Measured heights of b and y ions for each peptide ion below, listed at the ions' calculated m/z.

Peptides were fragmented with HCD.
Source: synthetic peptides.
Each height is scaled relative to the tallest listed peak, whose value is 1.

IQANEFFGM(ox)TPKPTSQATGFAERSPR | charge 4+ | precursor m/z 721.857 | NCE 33
mz = 175.119 RelativeIntensity = 0.05 id = y1
mz = 242.150 RelativeIntensity = 0.72 id = b2
mz = 258.156 RelativeIntensity = 0.11 id = y4++
mz = 272.172 RelativeIntensity = 0.05 id = y2
mz = 313.187 RelativeIntensity = 0.14 id = b3
mz = 359.204 RelativeIntensity = 0.05 id = y3
mz = 427.230 RelativeIntensity = 0.02 id = b4
mz = 460.241 RelativeIntensity = 0.03 id = y8++
mz = 502.255 RelativeIntensity = 0.05 id = y14+++
mz = 510.765 RelativeIntensity = 0.02 id = y9++
mz = 515.305 RelativeIntensity = 0.04 id = y4
mz = 544.953 RelativeIntensity = 0.02 id = y15+++
mz = 546.283 RelativeIntensity = 0.01 id = y10++
mz = 556.273 RelativeIntensity = 0.02 id = b5
mz = 577.304 RelativeIntensity = 0.05 id = y16+++
mz = 610.313 RelativeIntensity = 0.03 id = y11++
mz = 610.987 RelativeIntensity = 0.05 id = y17+++
mz = 653.829 RelativeIntensity = 0.06 id = y12++
mz = 659.999 RelativeIntensity = 0.03 id = y18+++
mz = 679.006 RelativeIntensity = 0.26 id = y19+++
mz = 704.352 RelativeIntensity = 0.06 id = y13++
mz = 715.385 RelativeIntensity = 0.01 id = y6
mz = 728.029 RelativeIntensity = 0.31 id = y20+++
mz = 752.879 RelativeIntensity = 0.71 id = y14++
mz = 777.051 RelativeIntensity = 0.26 id = y21+++
mz = 816.926 RelativeIntensity = 0.08 id = y15++
mz = 820.065 RelativeIntensity = 0.09 id = y22+++
mz = 850.409 RelativeIntensity = 0.01 id = b7
mz = 858.080 RelativeIntensity = 0.12 id = y23+++
mz = 865.453 RelativeIntensity = 1.00 id = y16++
mz = 881.759 RelativeIntensity = 0.27 id = y24+++
mz = 915.977 RelativeIntensity = 0.30 id = y17++
mz = 924.445 RelativeIntensity = 0.01 id = y25+++
mz = 989.494 RelativeIntensity = 0.07 id = y18++
mz = 1018.005 RelativeIntensity = 0.25 id = y19++
mz = 1091.539 RelativeIntensity = 0.18 id = y20++
mz = 1091.559 RelativeIntensity = 0.18 id = y10
mz = 1165.073 RelativeIntensity = 0.05 id = y21++
mz = 1229.595 RelativeIntensity = 0.02 id = y22++

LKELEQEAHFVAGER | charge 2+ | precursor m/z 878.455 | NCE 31
mz = 175.119 RelativeIntensity = 0.33 id = y1
mz = 242.186 RelativeIntensity = 0.40 id = b2
mz = 304.162 RelativeIntensity = 0.05 id = y2
mz = 361.183 RelativeIntensity = 0.34 id = y3
mz = 371.229 RelativeIntensity = 0.57 id = b3
mz = 408.212 RelativeIntensity = 0.02 id = y7++
mz = 432.220 RelativeIntensity = 0.63 id = y4
mz = 484.313 RelativeIntensity = 0.16 id = b4
mz = 531.289 RelativeIntensity = 0.50 id = y5
mz = 572.281 RelativeIntensity = 0.08 id = y10++
mz = 613.356 RelativeIntensity = 0.18 id = b5
mz = 636.802 RelativeIntensity = 0.17 id = y11++
mz = 678.357 RelativeIntensity = 0.67 id = y6
mz = 693.344 RelativeIntensity = 0.56 id = y12++
mz = 741.414 RelativeIntensity = 0.14 id = b6
mz = 757.865 RelativeIntensity = 0.93 id = y13++
mz = 815.416 RelativeIntensity = 0.93 id = y7
mz = 821.913 RelativeIntensity = 0.66 id = y14++
mz = 870.457 RelativeIntensity = 0.47 id = b7
mz = 886.453 RelativeIntensity = 1.00 id = y8
mz = 941.494 RelativeIntensity = 0.19 id = b8
mz = 1015.496 RelativeIntensity = 0.78 id = y9
mz = 1078.553 RelativeIntensity = 0.26 id = b9
mz = 1143.554 RelativeIntensity = 0.95 id = y10
mz = 1225.621 RelativeIntensity = 0.21 id = b10
mz = 1272.597 RelativeIntensity = 0.87 id = y11
mz = 1324.690 RelativeIntensity = 0.24 id = b11
mz = 1385.681 RelativeIntensity = 0.49 id = y12
mz = 1395.727 RelativeIntensity = 0.14 id = b12
mz = 1514.723 RelativeIntensity = 0.44 id = y13
mz = 1581.791 RelativeIntensity = 0.08 id = b14

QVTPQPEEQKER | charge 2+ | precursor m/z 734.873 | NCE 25
mz = 175.119 RelativeIntensity = 0.10 id = y1
mz = 228.134 RelativeIntensity = 0.30 id = b2
mz = 329.182 RelativeIntensity = 0.41 id = b3
mz = 554.293 RelativeIntensity = 0.09 id = b5
mz = 570.786 RelativeIntensity = 0.95 id = y9++
mz = 621.310 RelativeIntensity = 0.85 id = y10++
mz = 915.453 RelativeIntensity = 0.55 id = y7
mz = 1140.564 RelativeIntensity = 1.00 id = y9
mz = 1241.612 RelativeIntensity = 0.19 id = y10

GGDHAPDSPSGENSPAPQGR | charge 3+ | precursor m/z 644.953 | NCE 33
mz = 175.119 RelativeIntensity = 0.03 id = y1
mz = 184.072 RelativeIntensity = 0.01 id = b4++
mz = 229.130 RelativeIntensity = 0.13 id = y4++
mz = 232.140 RelativeIntensity = 0.05 id = y2
mz = 264.648 RelativeIntensity = 0.01 id = y5++
mz = 313.174 RelativeIntensity = 0.21 id = y6++
mz = 356.690 RelativeIntensity = 0.05 id = y7++
mz = 360.199 RelativeIntensity = 0.03 id = y3
mz = 369.146 RelativeIntensity = 0.02 id = b8++
mz = 417.672 RelativeIntensity = 0.02 id = b9++
mz = 438.173 RelativeIntensity = 0.01 id = b5
mz = 457.252 RelativeIntensity = 0.50 id = y4
mz = 461.188 RelativeIntensity = 0.03 id = b10++
mz = 489.699 RelativeIntensity = 0.04 id = b11++
mz = 528.289 RelativeIntensity = 0.13 id = y5
mz = 554.221 RelativeIntensity = 0.09 id = b12++
mz = 598.786 RelativeIntensity = 0.03 id = y12++
mz = 611.242 RelativeIntensity = 0.03 id = b13++
mz = 625.342 RelativeIntensity = 1.00 id = y6
mz = 650.253 RelativeIntensity = 0.01 id = b7
mz = 654.758 RelativeIntensity = 0.09 id = b14++
mz = 712.374 RelativeIntensity = 0.17 id = y7
mz = 737.285 RelativeIntensity = 0.34 id = b8
mz = 826.417 RelativeIntensity = 0.14 id = y8
mz = 834.338 RelativeIntensity = 0.03 id = b9
mz = 921.370 RelativeIntensity = 0.09 id = b10
mz = 938.414 RelativeIntensity = 0.01 id = y19++
mz = 955.459 RelativeIntensity = 0.01 id = y9
mz = 978.391 RelativeIntensity = 0.07 id = b11
mz = 1012.481 RelativeIntensity = 0.04 id = y10
mz = 1099.513 RelativeIntensity = 0.01 id = y11
mz = 1107.434 RelativeIntensity = 0.11 id = b12
mz = 1221.477 RelativeIntensity = 0.02 id = b13
mz = 1308.509 RelativeIntensity = 0.03 id = b14
mz = 1476.599 RelativeIntensity = 0.01 id = b16

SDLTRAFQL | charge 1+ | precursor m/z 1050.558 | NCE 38
mz = 203.066 RelativeIntensity = 0.17 id = b2
mz = 316.150 RelativeIntensity = 0.34 id = b3
mz = 417.198 RelativeIntensity = 0.27 id = b4
mz = 573.299 RelativeIntensity = 0.26 id = b5
mz = 735.415 RelativeIntensity = 0.50 id = y6
mz = 848.499 RelativeIntensity = 1.00 id = y7

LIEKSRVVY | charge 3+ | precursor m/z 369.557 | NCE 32
mz = 182.081 RelativeIntensity = 0.63 id = y1
mz = 227.175 RelativeIntensity = 0.10 id = b2
mz = 281.150 RelativeIntensity = 0.09 id = y2
mz = 364.227 RelativeIntensity = 0.26 id = b6++
mz = 376.227 RelativeIntensity = 0.11 id = y6++
mz = 413.761 RelativeIntensity = 0.04 id = b7++
mz = 440.748 RelativeIntensity = 0.11 id = y7++
mz = 497.290 RelativeIntensity = 0.11 id = y8++
mz = 536.319 RelativeIntensity = 0.09 id = y4
mz = 623.351 RelativeIntensity = 0.90 id = y5
mz = 727.446 RelativeIntensity = 0.05 id = b6
mz = 751.446 RelativeIntensity = 1.00 id = y6
mz = 826.515 RelativeIntensity = 0.03 id = b7
mz = 880.489 RelativeIntensity = 0.67 id = y7

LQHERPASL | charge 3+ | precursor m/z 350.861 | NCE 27
mz = 110.071 RelativeIntensity = 0.18 id = immonium H
mz = 132.102 RelativeIntensity = 0.60 id = y1
mz = 219.134 RelativeIntensity = 0.17 id = y2
mz = 242.150 RelativeIntensity = 0.39 id = b2
mz = 332.680 RelativeIntensity = 0.34 id = b5++
mz = 379.209 RelativeIntensity = 0.17 id = b3
mz = 381.206 RelativeIntensity = 0.28 id = b6++
mz = 387.224 RelativeIntensity = 0.02 id = y4
mz = 405.217 RelativeIntensity = 0.06 id = y7++
mz = 416.725 RelativeIntensity = 1.00 id = b7++
mz = 460.241 RelativeIntensity = 0.86 id = b8++
mz = 469.246 RelativeIntensity = 0.02 id = y8++
mz = 508.251 RelativeIntensity = 0.04 id = b4
mz = 543.325 RelativeIntensity = 0.04 id = y5
mz = 664.353 RelativeIntensity = 0.16 id = b5
mz = 672.367 RelativeIntensity = 0.11 id = y6
mz = 809.426 RelativeIntensity = 0.02 id = y7
mz = 832.442 RelativeIntensity = 0.07 id = b7

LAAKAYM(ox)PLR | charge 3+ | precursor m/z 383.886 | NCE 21
mz = 175.119 RelativeIntensity = 0.03 id = y1
mz = 185.128 RelativeIntensity = 0.11 id = b2
mz = 193.132 RelativeIntensity = 0.01 id = y3++
mz = 256.166 RelativeIntensity = 0.01 id = b3
mz = 266.649 RelativeIntensity = 0.01 id = y4++
mz = 288.203 RelativeIntensity = 0.01 id = y2
mz = 309.684 RelativeIntensity = 0.01 id = b6++
mz = 348.181 RelativeIntensity = 0.01 id = y5++
mz = 383.202 RelativeIntensity = 0.03 id = b7++
mz = 383.699 RelativeIntensity = 0.01 id = y6++
mz = 385.256 RelativeIntensity = 0.23 id = y3
mz = 447.747 RelativeIntensity = 0.14 id = y7++
mz = 455.298 RelativeIntensity = 0.01 id = b5
mz = 483.266 RelativeIntensity = 0.69 id = y8++
mz = 518.784 RelativeIntensity = 1.00 id = y9++
mz = 532.291 RelativeIntensity = 0.03 id = y4
mz = 618.361 RelativeIntensity = 0.02 id = b6
mz = 695.354 RelativeIntensity = 0.08 id = y5
mz = 765.396 RelativeIntensity = 0.01 id = b7
mz = 766.392 RelativeIntensity = 0.18 id = y6
mz = 862.449 RelativeIntensity = 0.01 id = b8
mz = 894.487 RelativeIntensity = 0.01 id = y7

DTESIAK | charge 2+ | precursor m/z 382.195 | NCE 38
mz = 147.113 RelativeIntensity = 0.68 id = y1
mz = 217.082 RelativeIntensity = 0.28 id = b2
mz = 218.150 RelativeIntensity = 1.00 id = y2
mz = 331.234 RelativeIntensity = 0.06 id = y3
mz = 418.266 RelativeIntensity = 0.38 id = y4
mz = 547.309 RelativeIntensity = 0.19 id = y5
mz = 648.356 RelativeIntensity = 0.46 id = y6

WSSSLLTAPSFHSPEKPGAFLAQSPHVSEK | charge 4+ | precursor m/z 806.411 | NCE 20
mz = 274.119 RelativeIntensity = 0.28 id = b2
mz = 561.267 RelativeIntensity = 0.14 id = b5
mz = 674.351 RelativeIntensity = 0.06 id = b6
mz = 696.367 RelativeIntensity = 0.06 id = y6
mz = 701.344 RelativeIntensity = 0.05 id = b13++
mz = 734.383 RelativeIntensity = 0.10 id = y14++
mz = 749.870 RelativeIntensity = 0.04 id = b14++
mz = 783.400 RelativeIntensity = 0.10 id = y7
mz = 793.069 RelativeIntensity = 0.39 id = y22+++
mz = 816.748 RelativeIntensity = 0.35 id = y23+++
mz = 846.436 RelativeIntensity = 0.09 id = b8
mz = 850.431 RelativeIntensity = 0.76 id = y24+++
mz = 888.126 RelativeIntensity = 1.00 id = y25+++
mz = 911.458 RelativeIntensity = 0.17 id = y8
mz = 911.478 RelativeIntensity = 0.17 id = y17++
mz = 925.820 RelativeIntensity = 0.39 id = y26+++
mz = 954.831 RelativeIntensity = 0.23 id = y27+++
mz = 955.476 RelativeIntensity = 0.32 id = b18++
mz = 982.495 RelativeIntensity = 0.12 id = y9
mz = 983.842 RelativeIntensity = 0.82 id = y28+++
mz = 1012.852 RelativeIntensity = 0.27 id = y29+++
mz = 1023.524 RelativeIntensity = 0.07 id = y19++
mz = 1026.177 RelativeIntensity = 0.05 id = b29+++
mz = 1189.100 RelativeIntensity = 0.09 id = y22++

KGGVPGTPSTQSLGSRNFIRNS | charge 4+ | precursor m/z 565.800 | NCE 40
mz = 106.050 RelativeIntensity = 0.50 id = y1
mz = 186.124 RelativeIntensity = 0.14 id = b2
mz = 299.171 RelativeIntensity = 0.09 id = b7++
mz = 342.214 RelativeIntensity = 0.46 id = b4
mz = 496.288 RelativeIntensity = 0.44 id = b6
mz = 525.776 RelativeIntensity = 0.37 id = y9++
mz = 582.318 RelativeIntensity = 0.40 id = y10++
mz = 597.336 RelativeIntensity = 0.58 id = b7
mz = 625.834 RelativeIntensity = 0.85 id = y11++
mz = 636.346 RelativeIntensity = 0.12 id = y5
mz = 689.863 RelativeIntensity = 0.51 id = y12++
mz = 692.359 RelativeIntensity = 0.42 id = y20+++
mz = 740.387 RelativeIntensity = 0.76 id = y13++
mz = 781.420 RelativeIntensity = 0.23 id = b9
mz = 783.903 RelativeIntensity = 1.00 id = y14++
mz = 832.429 RelativeIntensity = 0.61 id = y15++

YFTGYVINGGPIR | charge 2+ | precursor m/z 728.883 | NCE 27
mz = 175.119 RelativeIntensity = 0.08 id = y1
mz = 311.139 RelativeIntensity = 0.45 id = b2
mz = 385.256 RelativeIntensity = 0.05 id = y3
mz = 412.187 RelativeIntensity = 0.13 id = b3
mz = 442.277 RelativeIntensity = 0.07 id = y4
mz = 469.208 RelativeIntensity = 0.09 id = b4
mz = 494.782 RelativeIntensity = 0.02 id = y9++
mz = 499.299 RelativeIntensity = 0.22 id = y5
mz = 573.817 RelativeIntensity = 0.09 id = y11++
mz = 613.342 RelativeIntensity = 0.52 id = y6
mz = 632.271 RelativeIntensity = 0.09 id = b5
mz = 647.351 RelativeIntensity = 0.04 id = y12++
mz = 726.426 RelativeIntensity = 0.83 id = y7
mz = 731.340 RelativeIntensity = 0.07 id = b6
mz = 825.494 RelativeIntensity = 0.79 id = y8
mz = 844.424 RelativeIntensity = 0.01 id = b7
mz = 988.557 RelativeIntensity = 0.29 id = y9
mz = 1045.579 RelativeIntensity = 0.60 id = y10
mz = 1146.627 RelativeIntensity = 1.00 id = y11
mz = 1293.695 RelativeIntensity = 0.05 id = y12

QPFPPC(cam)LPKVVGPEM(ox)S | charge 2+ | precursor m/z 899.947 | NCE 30
mz = 226.119 RelativeIntensity = 0.27 id = b2
mz = 253.085 RelativeIntensity = 0.43 id = y2
mz = 373.187 RelativeIntensity = 0.59 id = b3
mz = 382.128 RelativeIntensity = 0.09 id = y3
mz = 479.181 RelativeIntensity = 0.43 id = y4
mz = 536.202 RelativeIntensity = 0.89 id = y5
mz = 567.293 RelativeIntensity = 0.30 id = b5
mz = 635.271 RelativeIntensity = 0.22 id = y6
mz = 665.331 RelativeIntensity = 0.11 id = y12++
mz = 713.857 RelativeIntensity = 1.00 id = y13++
mz = 734.339 RelativeIntensity = 0.12 id = y7
mz = 787.391 RelativeIntensity = 0.08 id = y14++
mz = 959.487 RelativeIntensity = 0.42 id = y9
mz = 1072.571 RelativeIntensity = 0.11 id = y10
mz = 1232.601 RelativeIntensity = 0.09 id = y11
mz = 1329.654 RelativeIntensity = 0.29 id = y12
mz = 1426.707 RelativeIntensity = 0.40 id = y13

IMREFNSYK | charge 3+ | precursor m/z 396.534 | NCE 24
mz = 147.113 RelativeIntensity = 0.06 id = y1
mz = 201.120 RelativeIntensity = 0.01 id = b3++
mz = 245.132 RelativeIntensity = 0.01 id = b2
mz = 310.176 RelativeIntensity = 0.02 id = y2
mz = 397.208 RelativeIntensity = 0.07 id = y3
mz = 472.235 RelativeIntensity = 0.17 id = y7++
mz = 511.251 RelativeIntensity = 0.03 id = y4
mz = 537.755 RelativeIntensity = 1.00 id = y8++
mz = 658.320 RelativeIntensity = 0.01 id = y5
mz = 677.344 RelativeIntensity = 0.02 id = b5
mz = 787.362 RelativeIntensity = 0.01 id = y6
mz = 791.387 RelativeIntensity = 0.01 id = b6
mz = 878.419 RelativeIntensity = 0.01 id = b7